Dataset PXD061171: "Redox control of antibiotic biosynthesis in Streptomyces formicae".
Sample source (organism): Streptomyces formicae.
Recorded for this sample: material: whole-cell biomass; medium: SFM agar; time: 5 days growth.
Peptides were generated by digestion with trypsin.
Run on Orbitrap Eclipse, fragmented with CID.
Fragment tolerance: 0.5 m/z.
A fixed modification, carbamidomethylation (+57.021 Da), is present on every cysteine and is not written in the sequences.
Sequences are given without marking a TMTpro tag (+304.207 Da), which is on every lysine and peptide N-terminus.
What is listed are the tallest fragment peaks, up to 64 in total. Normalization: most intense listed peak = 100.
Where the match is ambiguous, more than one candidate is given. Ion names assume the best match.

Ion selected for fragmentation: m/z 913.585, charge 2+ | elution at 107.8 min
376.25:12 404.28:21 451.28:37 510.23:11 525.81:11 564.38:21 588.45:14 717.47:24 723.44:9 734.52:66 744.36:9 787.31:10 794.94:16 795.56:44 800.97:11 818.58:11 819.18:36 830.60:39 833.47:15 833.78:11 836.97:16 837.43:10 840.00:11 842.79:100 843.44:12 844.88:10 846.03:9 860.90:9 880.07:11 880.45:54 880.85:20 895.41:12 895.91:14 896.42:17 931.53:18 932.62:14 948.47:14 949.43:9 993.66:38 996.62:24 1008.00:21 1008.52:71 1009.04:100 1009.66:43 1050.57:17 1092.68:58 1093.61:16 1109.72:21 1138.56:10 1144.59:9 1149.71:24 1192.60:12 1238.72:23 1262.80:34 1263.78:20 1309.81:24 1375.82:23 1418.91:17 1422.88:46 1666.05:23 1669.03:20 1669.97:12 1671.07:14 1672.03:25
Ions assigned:
- 451.28: y1+
- 564.38: y2+
- 734.52: y4+
- 833.47: y5+
- 996.62: y6+
- 1109.72: y7+
- 1238.72: y8+
- 1309.81: y9+
- 1422.88: y10+
- 404.28: b1+
- 588.45: b3+
- 717.47: b4+
- 830.60: b5+
- 993.66: b6+
- 1092.68: b7+
- 1149.71: b8+
- 1262.80: b9+
- 1375.82: b10+
- 376.25: a1+
- 1093.61: b7+ isotope
- 1263.78: b9+ isotope
Best match: VLAELYVGLLK
Confidence in the match: 99%
Mods: only the fixed ones
Molecular formula: C75[13C]14H150N14[15N]4O21
Theoretical neutral mass: 1825.1574 Da
Species: Streptomyces formicae